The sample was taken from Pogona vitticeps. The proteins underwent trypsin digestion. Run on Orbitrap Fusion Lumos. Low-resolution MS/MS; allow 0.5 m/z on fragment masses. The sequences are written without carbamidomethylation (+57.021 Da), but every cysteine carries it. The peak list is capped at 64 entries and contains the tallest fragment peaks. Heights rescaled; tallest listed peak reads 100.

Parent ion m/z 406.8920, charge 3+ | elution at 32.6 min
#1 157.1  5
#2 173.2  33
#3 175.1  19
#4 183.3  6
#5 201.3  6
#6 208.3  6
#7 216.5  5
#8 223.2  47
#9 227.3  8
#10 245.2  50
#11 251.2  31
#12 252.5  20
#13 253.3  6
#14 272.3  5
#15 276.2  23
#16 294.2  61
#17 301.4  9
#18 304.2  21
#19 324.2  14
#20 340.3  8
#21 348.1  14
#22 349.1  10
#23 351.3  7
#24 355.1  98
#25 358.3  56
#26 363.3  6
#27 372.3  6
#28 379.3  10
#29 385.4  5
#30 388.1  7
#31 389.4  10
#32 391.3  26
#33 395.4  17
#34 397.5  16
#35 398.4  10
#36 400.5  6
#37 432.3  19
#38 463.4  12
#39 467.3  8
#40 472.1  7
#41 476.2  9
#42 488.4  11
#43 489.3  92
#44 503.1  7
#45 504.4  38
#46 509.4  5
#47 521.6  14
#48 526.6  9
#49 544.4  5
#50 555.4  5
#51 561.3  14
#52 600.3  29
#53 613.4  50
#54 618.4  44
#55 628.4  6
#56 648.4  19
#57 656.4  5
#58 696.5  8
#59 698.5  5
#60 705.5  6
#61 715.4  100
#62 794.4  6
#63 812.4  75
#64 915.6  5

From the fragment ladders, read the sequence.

Converting the precursor at m/z 406.8920 (3+) to neutral mass gives 1217.654 Da.

y series, C-terminal residue first, counted from water plus a proton (19.018):
y1 175.1: +156.1 = R
y2 304.2: +129.1 = E
y3 432.3: +128.1 = K/Q
y4 489.3: +57.0 = G
y5 618.4: +129.1 = E
y6 715.4: +97.0 = P
y7 812.4: +97.0 = P
How far from the last y ion to MH+? 406.3 = unidentified residues

Beginning at a proton (1.007), read the b ions from the N-terminus:
b 157.1: +156.1 = a mass that would fit R, or G + V
b 294.2: +137.1 = H
b 504.4: +210.2 = a mass that would fit L/I + P
b 915.6: +411.2 = unidentified residues
From the final b ion to the full peptide (MH+, water subtracted): 285.1 = a mass that would fit E + R, or V + W

Given the precursor mass, the b ion at 294.2 and the y ion at 812.4 break bonds that are 113.1 apart: L/I

The steps fix (156.1 Da)HLPPEG(K/Q)ER, where a mass stands for residues that they leave open. Mass does not tell L from I, so L stands for either.

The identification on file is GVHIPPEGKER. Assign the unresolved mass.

The gap of 156.1 is GV, calculated 156.090.
The whole peptide comes to 1217.652 Da, against 1217.654 measured.

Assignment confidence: almost certain
Ion assignments: 157.1 (b2), 175.1 (y1), 245.2 (y4^2), 252.5 (b5^2), 276.2 (b3-H2O), 294.2 (b3), 301.4 (b6^2), 304.2 (y2), 355.1 (y9^3), 358.3 (y6^2), 379.3 (a4), 432.3 (y3), 463.4 (y8^2), 489.3 (y4), 504.4 (b5), 600.3 (y5-H2O), 618.4 (y5), 715.4 (y6), 794.4 (y7-H2O), 812.4 (y7), 915.6 (b9)